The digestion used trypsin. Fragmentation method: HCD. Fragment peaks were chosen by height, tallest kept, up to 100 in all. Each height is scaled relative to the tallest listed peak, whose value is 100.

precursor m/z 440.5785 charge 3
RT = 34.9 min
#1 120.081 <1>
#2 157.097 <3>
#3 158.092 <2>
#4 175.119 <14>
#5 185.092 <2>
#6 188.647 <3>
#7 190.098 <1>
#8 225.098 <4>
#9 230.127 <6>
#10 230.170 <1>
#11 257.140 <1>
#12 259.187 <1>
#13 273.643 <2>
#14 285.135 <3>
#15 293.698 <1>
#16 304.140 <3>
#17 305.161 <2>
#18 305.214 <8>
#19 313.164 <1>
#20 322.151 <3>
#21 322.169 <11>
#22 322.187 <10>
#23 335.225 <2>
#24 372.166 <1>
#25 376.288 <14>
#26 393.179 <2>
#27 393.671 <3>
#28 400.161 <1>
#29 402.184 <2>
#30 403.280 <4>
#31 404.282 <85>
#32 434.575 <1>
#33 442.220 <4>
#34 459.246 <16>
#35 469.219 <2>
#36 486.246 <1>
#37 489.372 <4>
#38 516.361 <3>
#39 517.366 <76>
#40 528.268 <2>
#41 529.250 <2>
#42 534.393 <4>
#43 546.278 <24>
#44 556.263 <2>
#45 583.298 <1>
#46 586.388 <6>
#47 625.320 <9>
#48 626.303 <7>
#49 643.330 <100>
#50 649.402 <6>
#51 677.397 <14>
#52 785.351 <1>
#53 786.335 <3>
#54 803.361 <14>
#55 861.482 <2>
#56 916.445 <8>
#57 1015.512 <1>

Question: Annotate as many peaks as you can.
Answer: y1 +R 175.12; y2 +F 322.19; y3 +H 459.25; y3++ 230.13; y4 +S 546.28; y4++ 273.64; y5 +P 643.33; y5++ 322.17; y6 +C[Carbamidomethyl] 803.36; y6++ 402.18; y7 +L 916.45; b1 +[TMTpro]-V 404.28; b2 +L 517.37; b3 +C[Carbamidomethyl] 677.40; b5 +PS 861.48; y1-NH3 158.09; y2-NH3 305.16; y3-NH3 442.22; y4-H2O 528.27; y4-NH3 529.25; y5-H2O 625.32; y5-NH3 626.30; y5-H2O++ 313.16; y6-H2O 785.35; y6-NH3 786.34; y6-H2O++ 393.18; y6-NH3++ 393.67; a1 376.29; a2 489.37; a3 649.40; prec-H2O+++ 434.58; PS-CO internal 157.10; PS internal 185.09; SH internal 225.10; HF-CO internal 257.14; HF internal 285.14; PSH-H2O internal 304.14; PSH internal 322.15; SHF internal 372.17; PSHF internal 469.22; imm(F) 120.08; cleaved tag 305.21

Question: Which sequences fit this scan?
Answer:
1) [TMTpro]-VLC[Carbamidomethyl]PSHFR, 99%